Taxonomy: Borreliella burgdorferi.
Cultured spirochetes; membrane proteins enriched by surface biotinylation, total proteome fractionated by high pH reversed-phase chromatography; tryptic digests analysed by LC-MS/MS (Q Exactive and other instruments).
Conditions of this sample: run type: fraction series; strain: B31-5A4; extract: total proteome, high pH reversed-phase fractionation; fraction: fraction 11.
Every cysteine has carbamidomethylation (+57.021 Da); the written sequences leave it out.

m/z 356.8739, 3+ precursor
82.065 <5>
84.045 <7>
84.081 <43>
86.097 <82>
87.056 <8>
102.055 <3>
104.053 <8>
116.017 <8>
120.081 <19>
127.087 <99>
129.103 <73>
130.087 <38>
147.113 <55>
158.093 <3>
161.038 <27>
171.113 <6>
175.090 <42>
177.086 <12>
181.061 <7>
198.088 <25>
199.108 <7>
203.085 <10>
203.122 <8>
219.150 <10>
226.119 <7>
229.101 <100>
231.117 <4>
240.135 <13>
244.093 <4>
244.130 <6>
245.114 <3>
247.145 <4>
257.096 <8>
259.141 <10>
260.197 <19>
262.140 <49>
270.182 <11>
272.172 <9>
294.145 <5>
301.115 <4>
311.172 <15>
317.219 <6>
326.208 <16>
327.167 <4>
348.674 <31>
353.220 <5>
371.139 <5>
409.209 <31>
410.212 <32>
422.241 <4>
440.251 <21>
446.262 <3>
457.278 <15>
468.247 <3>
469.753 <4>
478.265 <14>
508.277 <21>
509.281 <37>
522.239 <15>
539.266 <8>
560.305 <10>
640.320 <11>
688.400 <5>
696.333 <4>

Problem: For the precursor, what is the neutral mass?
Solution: Neutral mass: 1067.600 Da; formula: (m/z − 1.00728) × 3.

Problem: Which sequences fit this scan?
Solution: KN(+0.98)HIDSLLK [near certain]

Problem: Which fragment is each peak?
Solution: immonium L/I at 86.097, y1-H2O at 129.103, y1 at 147.113, immonium K-NH3 at 84.081, y1-NH3 at 130.087, b6²⁺ at 348.674, y2 at 260.197, b2-H2O at 226.119, b2 at 244.130, b6 at 696.333

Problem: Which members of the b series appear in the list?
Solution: b2 and b6.

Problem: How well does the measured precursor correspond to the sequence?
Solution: The deviation from the calculated m/z of 356.8731 is +2.2 ppm.

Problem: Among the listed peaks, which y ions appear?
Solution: y1 and y2.

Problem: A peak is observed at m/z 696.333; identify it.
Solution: At m/z 696.333: b6, corresponding to the first 6 residues (KNHIDS), charge 1+.